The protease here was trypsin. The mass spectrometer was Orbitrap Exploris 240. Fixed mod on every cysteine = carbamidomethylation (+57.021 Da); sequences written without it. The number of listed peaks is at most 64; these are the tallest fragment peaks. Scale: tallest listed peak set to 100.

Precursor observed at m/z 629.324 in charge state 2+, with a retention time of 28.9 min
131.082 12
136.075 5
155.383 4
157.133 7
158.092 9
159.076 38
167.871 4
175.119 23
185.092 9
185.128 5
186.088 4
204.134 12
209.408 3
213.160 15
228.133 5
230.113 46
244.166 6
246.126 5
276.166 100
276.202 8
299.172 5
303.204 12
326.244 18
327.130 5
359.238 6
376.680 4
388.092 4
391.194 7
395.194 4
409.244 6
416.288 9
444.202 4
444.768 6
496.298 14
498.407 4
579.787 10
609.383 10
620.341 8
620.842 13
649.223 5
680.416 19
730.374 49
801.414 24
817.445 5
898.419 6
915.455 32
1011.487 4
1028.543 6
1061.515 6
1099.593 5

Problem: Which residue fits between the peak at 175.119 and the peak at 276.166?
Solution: A difference of 101.047 is observed; it matches threonine (T), residue mass 101.048.

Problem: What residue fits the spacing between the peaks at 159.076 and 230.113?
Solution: A difference of 71.037 is observed; it matches alanine (A), residue mass 71.037.

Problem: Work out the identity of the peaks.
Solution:
- 175.119: y1 +R
- 276.166: y2 +T
- 391.194: y3 +D
- 730.374: y6 +PIE
- 801.414: y7 +A
- 915.455: y8 +N
- 1028.543: y9 +L
- 159.076: b2 +SA
- 230.113: b3 +A
- 158.092: y1-NH3
- 898.419: y8-NH3
- 131.082: a2
- 157.133: int AL-CO
- 185.128: int AL
- 186.088: int NA
- 228.133: int LN
- 299.172: int ALN

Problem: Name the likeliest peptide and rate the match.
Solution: SAALNAPIEDTR
Est. probability: 99%

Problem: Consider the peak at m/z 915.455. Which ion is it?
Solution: The peak at m/z 915.455 is assigned to y8, which represents the last 8 residues (NAPIEDTR), charge 1+.

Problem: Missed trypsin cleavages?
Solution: None present.